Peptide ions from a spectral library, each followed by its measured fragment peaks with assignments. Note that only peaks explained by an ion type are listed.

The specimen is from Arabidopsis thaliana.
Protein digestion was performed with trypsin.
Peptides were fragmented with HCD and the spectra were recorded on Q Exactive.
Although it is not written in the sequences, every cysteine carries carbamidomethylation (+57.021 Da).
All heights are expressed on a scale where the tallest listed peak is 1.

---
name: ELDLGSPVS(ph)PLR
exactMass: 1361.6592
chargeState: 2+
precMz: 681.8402
mass_to_charge: [171.113,175.119,197.128,201.124,215.139,225.123,229.119,243.134,286.142,340.150,358.161,373.171,374.690,385.255,443.251,446.719,453.235,454.276,471.246,503.261,510.256,528.265,551.769,552.252,597.286,615.296,650.399,672.833,737.434,748.375,794.451,811.415,835.406,874.417,880.440,892.428,907.534,1005.513,1022.562,1102.537,1120.535]
rel_int: [0.060,0.138,0.204,0.078,0.638,0.211,0.084,0.200,0.046,0.431,0.478,0.054,0.145,0.281,0.076,0.042,0.100,0.062,0.080,0.043,0.148,0.060,0.062,0.159,0.154,0.151,0.642,0.120,0.182,0.838,0.631,0.045,0.301,0.201,0.047,1.000,0.136,0.230,0.220,0.042,0.346]
label: ["int LG","y1","int PV","int LD-28","a2","b2-18","int LD","b2","int DLG","b3-18","b3","int DLGS","y6^2+","y3","a4","y8^2+","b4-18","y4-98","b4","y9^2+","b5-18","b5","y10-18^2+","y4","b6-18","b6","y6-98","prec-18^2+","y7-98","y6","y8-98","b8","y7","y8-18","b9-98","y8","y9-98","y9","y10-98","y10-18","y10"]
How sure: 99%

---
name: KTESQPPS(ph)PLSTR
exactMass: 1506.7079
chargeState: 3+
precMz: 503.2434
mass_to_charge: [175.119,195.113,203.103,212.139,216.098,231.098,278.639,287.171,287.646,321.682,336.173,341.183,359.194,362.111,363.199,370.208,418.735,419.199,428.214,446.188,446.226,467.723,470.584,476.283,556.272,557.256,573.335,574.284,642.359,739.410,740.333,836.462,837.386,934.443]
rel_int: [0.065,0.083,0.024,0.043,0.029,0.054,0.043,0.214,0.029,0.122,0.034,0.031,0.043,0.076,0.190,0.025,0.397,0.080,0.027,0.024,0.029,0.627,1.000,0.127,0.115,0.153,0.297,0.501,0.127,0.479,0.036,0.124,0.098,0.034]
label: ["y1","int PP","int TE-28","b2-18","int SQ","int TE","b5-18^2+","y5^2+","b5^2+","y6-98^2+","b6^2+","b3-18","b3","int PPS(ph)","y3","y7-98^2+","y8-98^2+","y7^2+","b4-18","int TESQ","b4","y8^2+","prec-98^3+","y4","b5-18","b5-17","y5","b5","y6-98","y7-98","y6","y8-98","y7","y8"]
How sure: 99%